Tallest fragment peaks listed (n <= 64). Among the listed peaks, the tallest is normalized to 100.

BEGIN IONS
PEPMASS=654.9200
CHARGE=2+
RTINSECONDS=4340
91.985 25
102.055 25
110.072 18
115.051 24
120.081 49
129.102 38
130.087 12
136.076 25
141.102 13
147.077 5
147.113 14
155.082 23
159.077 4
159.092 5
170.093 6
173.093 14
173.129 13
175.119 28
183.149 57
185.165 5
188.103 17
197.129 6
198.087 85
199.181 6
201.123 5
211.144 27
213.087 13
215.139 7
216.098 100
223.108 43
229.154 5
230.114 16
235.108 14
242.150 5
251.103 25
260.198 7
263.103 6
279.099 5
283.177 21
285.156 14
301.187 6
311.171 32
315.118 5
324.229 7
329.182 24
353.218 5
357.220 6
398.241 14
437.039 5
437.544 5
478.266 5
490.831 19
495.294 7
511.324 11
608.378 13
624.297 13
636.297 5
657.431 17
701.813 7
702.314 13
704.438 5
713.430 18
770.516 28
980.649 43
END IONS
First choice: [Carbamyl]-ATLPILGNLLLK (high, 85%)
Formula: C61H109N15O16
Calculated mass: 1307.8177 Da
Precursor error: +5.9 ppm
Matched intensity: 46%
Backbone bonds with an ion: 7 of 11
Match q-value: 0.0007
Stretches of unproven order: P4-I5, G7-L10
Labelled peaks: [(147.113, "y(1)"), (260.198, "y(2)"), (657.431, "y(6)"), (770.516, "y(7)"), (980.649, "y(9)"), (490.831, "y(9) 2+"), (115.051, "b(1)"), (216.098, "b(2)"), (329.182, "b(3)"), (129.102, "y(1)-H2O"), (130.087, "y(1)-NH3"), (198.087, "b(2)-H2O"), (311.171, "b(3)-H2O"), (188.103, "a(2)"), (301.187, "a(3)"), (285.156, "int(LGN)"), (324.229, "int(LPI)"), (398.241, "int(ILGN)"), (495.294, "int(PILGN)"), (608.378, "int(PILGNL)")]

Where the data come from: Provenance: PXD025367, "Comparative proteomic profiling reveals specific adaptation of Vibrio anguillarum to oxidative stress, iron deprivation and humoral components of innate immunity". Organism of origin: Vibrio anguillarum. The protein sample was treated with trypsin for digestion. The measurements used Q Exactive as the mass spectrometer and HCD for fragmentation.